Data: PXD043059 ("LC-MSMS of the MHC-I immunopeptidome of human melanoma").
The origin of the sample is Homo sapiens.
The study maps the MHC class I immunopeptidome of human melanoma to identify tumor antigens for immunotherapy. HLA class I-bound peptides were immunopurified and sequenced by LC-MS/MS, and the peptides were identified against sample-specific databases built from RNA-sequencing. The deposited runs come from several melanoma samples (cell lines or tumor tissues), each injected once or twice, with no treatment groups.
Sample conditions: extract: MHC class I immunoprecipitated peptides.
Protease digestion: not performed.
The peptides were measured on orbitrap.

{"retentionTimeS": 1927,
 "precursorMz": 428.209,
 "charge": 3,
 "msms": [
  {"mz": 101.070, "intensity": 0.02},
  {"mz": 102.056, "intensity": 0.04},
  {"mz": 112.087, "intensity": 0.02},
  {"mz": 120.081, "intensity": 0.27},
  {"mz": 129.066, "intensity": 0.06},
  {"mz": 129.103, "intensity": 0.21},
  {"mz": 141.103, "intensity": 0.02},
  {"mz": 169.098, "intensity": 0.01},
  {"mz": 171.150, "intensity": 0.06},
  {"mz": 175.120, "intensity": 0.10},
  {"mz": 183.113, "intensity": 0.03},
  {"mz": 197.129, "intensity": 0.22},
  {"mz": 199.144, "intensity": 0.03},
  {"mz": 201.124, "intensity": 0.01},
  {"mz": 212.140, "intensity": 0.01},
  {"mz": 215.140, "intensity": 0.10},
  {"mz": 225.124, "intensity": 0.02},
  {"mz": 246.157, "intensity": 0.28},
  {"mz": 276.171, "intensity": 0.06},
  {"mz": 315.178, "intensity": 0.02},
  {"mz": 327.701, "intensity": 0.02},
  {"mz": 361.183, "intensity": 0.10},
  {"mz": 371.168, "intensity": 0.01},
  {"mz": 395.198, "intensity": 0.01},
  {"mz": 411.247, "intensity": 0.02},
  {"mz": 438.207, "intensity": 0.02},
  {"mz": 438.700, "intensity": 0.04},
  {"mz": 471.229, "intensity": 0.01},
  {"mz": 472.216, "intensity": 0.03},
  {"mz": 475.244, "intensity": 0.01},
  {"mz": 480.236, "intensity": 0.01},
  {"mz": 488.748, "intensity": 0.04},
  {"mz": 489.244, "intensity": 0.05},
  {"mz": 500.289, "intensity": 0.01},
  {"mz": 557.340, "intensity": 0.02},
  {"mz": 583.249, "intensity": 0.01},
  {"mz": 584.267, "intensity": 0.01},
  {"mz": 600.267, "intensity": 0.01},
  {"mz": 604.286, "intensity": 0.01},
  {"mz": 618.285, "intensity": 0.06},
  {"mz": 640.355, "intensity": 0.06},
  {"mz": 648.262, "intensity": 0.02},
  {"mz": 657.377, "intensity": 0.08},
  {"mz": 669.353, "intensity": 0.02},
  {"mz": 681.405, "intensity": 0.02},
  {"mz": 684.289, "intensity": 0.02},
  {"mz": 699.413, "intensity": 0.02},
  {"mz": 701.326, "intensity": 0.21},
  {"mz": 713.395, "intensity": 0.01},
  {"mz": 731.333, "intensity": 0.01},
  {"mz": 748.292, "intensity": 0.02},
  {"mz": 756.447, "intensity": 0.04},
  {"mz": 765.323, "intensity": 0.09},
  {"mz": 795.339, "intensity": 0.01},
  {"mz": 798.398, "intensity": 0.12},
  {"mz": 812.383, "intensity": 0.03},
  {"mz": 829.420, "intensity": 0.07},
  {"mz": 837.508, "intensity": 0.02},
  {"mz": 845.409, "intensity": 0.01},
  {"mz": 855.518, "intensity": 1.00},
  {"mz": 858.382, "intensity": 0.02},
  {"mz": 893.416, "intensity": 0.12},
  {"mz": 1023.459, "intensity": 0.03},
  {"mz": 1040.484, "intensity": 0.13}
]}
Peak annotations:
ion	m/z
y1 +R	175.120
y2 +A	246.157
y3 +D	361.183
y4 +Q	489.244
y5 +E	618.285
y6 +M[Oxidation]	765.323
y7 +K	893.416
y8 +F	1040.484
y4-H2O	471.229
y4-NH3	472.216
y6-CH4SO	701.326
y6-NH3	748.292
y7-CH4SO	829.420
y7-H2O^2	438.207
y7-NH3^2	438.700
y8-NH3	1023.459
b2-H2O	225.124
b4-H2O	500.289
a1	102.056
a2	215.140
Imm-Q	101.070
Imm-R-NH3	112.087
Imm-F	120.081
Peptide call: EIFKM[Oxidation]EQDAR
Chance of being right: 0.99
Not ruled out: -
Modified residues: oxidation on M5 | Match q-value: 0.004 | Protein: Protein APCDD1 (APCDD1, Q8J025) | Residues: 423-432 | Organism: Homo sapiens